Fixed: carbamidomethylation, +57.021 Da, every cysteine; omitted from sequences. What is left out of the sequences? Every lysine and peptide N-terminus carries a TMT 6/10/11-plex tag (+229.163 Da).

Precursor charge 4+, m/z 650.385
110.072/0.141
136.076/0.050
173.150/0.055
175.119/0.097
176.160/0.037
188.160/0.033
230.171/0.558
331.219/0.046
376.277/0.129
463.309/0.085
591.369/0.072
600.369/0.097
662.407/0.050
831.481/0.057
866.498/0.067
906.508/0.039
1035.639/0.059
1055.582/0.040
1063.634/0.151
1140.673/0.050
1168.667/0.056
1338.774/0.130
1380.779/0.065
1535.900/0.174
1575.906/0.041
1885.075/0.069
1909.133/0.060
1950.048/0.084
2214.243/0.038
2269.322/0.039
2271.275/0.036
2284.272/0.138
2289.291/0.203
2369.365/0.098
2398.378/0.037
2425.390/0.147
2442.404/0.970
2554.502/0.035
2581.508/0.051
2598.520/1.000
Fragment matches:
- cleaved tag, 230.17
- b1, 331.22
- y1, 376.28
- y4, 591.37
- y5, 662.41
- y7, 866.50
- a6, 1035.64
- b6, 1063.63
- y11, 1535.90
- precursor, 2598.52
Peptide candidates: {"TGGNFKPSQKGFAGGTK": "90%"}
Modifications: only the fixed ones
Elemental formula: C106[13C]16H196N26[15N]4O31
Calculated mass: 2597.5101 Da
Share of listed intensity explained: 43%
Backbone bonds with an ion: 6 of 16
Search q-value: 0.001
Protein match: Tuftelin-interacting protein 11 (TFIP11, Q9UBB9)
Location: 121-137
Organism: Homo sapiens
Measured neutral mass: 2597.511 Da
Order not fixed by the main ion series: G2-K6, P7-K10, G11-F12, G14-T16

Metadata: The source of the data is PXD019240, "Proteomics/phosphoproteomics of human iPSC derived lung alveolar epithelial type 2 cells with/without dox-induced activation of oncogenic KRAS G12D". Sampled organism(s): Homo sapiens. Conditions of this sample: strain: iPSC line with NKX2-1 GFP and SFTPC tdTomato reporters; material: iPSC-derived alveolar epithelial type 2 cells; genotype: doxycycline-inducible KRAS G12D in AAVS1; extract: whole proteome; tmt mix: doxycycline vs vehicle. Protease for the digest: trypsin. MS used: Q Exactive HF-X. The peak lists were processed by MaxQuant, which moves fragments of known charge to their 1+ m/z.